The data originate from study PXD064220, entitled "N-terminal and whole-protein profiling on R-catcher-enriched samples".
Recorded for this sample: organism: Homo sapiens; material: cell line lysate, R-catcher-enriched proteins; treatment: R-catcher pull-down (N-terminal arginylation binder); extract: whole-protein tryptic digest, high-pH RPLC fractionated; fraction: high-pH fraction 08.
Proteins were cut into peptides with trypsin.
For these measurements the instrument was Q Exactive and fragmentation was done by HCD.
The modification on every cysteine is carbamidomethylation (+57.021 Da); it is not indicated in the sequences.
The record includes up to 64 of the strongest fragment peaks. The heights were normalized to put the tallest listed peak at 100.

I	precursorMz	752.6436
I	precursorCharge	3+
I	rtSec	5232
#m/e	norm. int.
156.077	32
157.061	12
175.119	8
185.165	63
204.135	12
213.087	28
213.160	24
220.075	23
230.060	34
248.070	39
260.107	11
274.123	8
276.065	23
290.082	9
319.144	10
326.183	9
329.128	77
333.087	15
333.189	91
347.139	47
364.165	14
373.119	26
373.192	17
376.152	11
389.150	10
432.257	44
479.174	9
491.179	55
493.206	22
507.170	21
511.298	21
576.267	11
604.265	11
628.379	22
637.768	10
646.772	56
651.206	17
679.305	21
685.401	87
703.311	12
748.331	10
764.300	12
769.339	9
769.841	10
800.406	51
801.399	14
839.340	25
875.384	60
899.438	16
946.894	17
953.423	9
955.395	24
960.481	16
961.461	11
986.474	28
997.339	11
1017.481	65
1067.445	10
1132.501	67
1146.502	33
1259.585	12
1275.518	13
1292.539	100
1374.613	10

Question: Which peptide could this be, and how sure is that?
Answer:
- CSVCPDYDLCSVCEGKGLH, 99%

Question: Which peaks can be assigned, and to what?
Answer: y1 at 156.077; a2 at 220.075; b2-H2O at 230.060; b2 at 248.070; a3 at 319.144; y3 at 326.183; b3-H2O at 329.128; b3 at 347.139; internal-CPD at 373.119; internal-PDY at 376.152; internal-DLC at 389.150; a4 at 479.174; internal-PDYD at 491.179; b4 at 507.170; y5 at 511.298; internal-PDYDL at 604.265; y13^2 at 769.339; y13^2+i at 769.841; y15^2 at 875.384; y8 at 899.438; y16^2 at 955.395; y9 at 986.474; b8 at 997.339; y10 at 1146.502; y11 at 1259.585; y12 at 1374.613

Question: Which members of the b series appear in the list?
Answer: b2, b3, b4 and b8.

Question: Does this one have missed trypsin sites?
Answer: The sequence shows 1: after K16.

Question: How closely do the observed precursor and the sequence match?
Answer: The computed m/z is 752.6445; the error is therefore -1.1 ppm.

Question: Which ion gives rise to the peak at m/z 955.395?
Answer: What appears at m/z 955.395 is y16^2, namely the last 16 residues (CPDYDLCSVCEGKGLH), charge 2+.